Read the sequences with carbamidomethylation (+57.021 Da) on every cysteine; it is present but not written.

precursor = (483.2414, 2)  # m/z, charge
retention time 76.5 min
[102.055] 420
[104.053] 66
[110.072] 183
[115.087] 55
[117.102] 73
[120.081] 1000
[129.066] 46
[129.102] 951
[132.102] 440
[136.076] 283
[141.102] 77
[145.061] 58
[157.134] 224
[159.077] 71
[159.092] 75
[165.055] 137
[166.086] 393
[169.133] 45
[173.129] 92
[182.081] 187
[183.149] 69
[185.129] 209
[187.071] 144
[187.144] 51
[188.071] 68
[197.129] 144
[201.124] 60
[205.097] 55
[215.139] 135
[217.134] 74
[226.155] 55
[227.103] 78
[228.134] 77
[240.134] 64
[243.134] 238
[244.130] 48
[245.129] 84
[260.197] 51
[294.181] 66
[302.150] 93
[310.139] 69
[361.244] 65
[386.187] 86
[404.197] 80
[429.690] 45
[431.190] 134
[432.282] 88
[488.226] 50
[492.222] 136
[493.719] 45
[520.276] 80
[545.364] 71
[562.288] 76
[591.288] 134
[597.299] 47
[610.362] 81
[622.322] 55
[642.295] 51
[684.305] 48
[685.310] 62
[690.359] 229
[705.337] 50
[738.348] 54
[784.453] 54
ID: GSKMPFGEL (95%)
Mods: none
Molecular formula: C43H68N10O13S
Calculated mass: 964.4688 Da
Explained intensity: 32%
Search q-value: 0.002
Protein match: Actin-related protein 2/3 complex subunit 1B (ARPC1B, O15143)
Protein positions: 186-194
Annotated peaks:
[102.055] 420 "imm E"
[104.053] 66 "imm M"
[110.072] 183 "n/a"
[115.087] 55 "n/a"
[117.102] 73 "n/a"
[120.081] 1000 "imm F"
[129.066] 46 "n/a"
[129.102] 951 "n/a"
[132.102] 440 "y1"
[136.076] 283 "n/a"
[141.102] 77 "n/a"
[145.061] 58 "b2"
[157.134] 224 "n/a"
[159.077] 71 "n/a"
[159.092] 75 "n/a"
[165.055] 137 "n/a"
[166.086] 393 "n/a"
[169.133] 45 "n/a"
[173.129] 92 "n/a"
[182.081] 187 "n/a"
[183.149] 69 "n/a"
[185.129] 209 "n/a"
[187.071] 144 "n/a"
[187.144] 51 "n/a"
[188.071] 68 "n/a"
[197.129] 144 "n/a"
[201.124] 60 "n/a"
[205.097] 55 "n/a"
[215.139] 135 "n/a"
[217.134] 74 "n/a"
[226.155] 55 "n/a"
[227.103] 78 "n/a"
[228.134] 77 "n/a"
[240.134] 64 "n/a"
[243.134] 238 "y2-H2O"
[244.130] 48 "n/a"
[245.129] 84 "n/a"
[260.197] 51 "n/a"
[294.181] 66 "n/a"
[302.150] 93 "int. PFG"
[310.139] 69 "n/a"
[361.244] 65 "n/a"
[386.187] 86 "b4-H2O"
[404.197] 80 "b4"
[429.690] 45 "n/a"
[431.190] 134 "int. PFGE"
[432.282] 88 "n/a"
[488.226] 50 "n/a"
[492.222] 136 "n/a"
[493.719] 45 "n/a"
[520.276] 80 "n/a"
[545.364] 71 "n/a"
[562.288] 76 "y5"
[591.288] 134 "n/a"
[597.299] 47 "n/a"
[610.362] 81 "n/a"
[622.322] 55 "n/a"
[642.295] 51 "n/a"
[684.305] 48 "n/a"
[685.310] 62 "n/a"
[690.359] 229 "n/a"
[705.337] 50 "b7"
[738.348] 54 "n/a"
[784.453] 54 "n/a"

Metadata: This sample is of Homo sapiens origin. Peptides were produced with chymotrypsin as the protease. Peptides were fragmented with HCD and the spectra were recorded on Q Exactive Plus.